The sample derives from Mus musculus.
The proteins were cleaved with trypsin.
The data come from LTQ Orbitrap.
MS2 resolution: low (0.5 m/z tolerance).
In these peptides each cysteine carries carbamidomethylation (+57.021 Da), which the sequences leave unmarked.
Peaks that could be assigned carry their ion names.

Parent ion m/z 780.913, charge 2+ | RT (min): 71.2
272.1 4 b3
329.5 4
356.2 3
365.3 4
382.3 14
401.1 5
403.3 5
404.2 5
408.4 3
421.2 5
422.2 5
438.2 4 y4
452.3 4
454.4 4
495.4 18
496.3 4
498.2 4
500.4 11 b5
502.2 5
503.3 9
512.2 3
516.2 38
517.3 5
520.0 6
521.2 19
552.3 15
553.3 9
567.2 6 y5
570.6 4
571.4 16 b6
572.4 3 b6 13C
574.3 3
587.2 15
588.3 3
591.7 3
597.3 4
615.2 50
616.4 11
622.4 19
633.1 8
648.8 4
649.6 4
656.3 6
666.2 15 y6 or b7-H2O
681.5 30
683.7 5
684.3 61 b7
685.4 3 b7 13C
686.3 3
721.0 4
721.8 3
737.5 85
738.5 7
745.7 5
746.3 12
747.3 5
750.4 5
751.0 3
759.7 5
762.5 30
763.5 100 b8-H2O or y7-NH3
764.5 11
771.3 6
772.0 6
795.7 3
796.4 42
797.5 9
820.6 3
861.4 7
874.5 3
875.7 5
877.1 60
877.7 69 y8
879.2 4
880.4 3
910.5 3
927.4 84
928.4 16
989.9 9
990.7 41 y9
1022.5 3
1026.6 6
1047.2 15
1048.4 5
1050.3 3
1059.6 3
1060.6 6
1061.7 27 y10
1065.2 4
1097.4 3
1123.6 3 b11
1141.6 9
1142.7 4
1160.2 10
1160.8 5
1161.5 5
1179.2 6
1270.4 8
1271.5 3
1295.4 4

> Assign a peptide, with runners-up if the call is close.
1. GDVDLALPNVEGDLK[Label:13C(6)] | 99%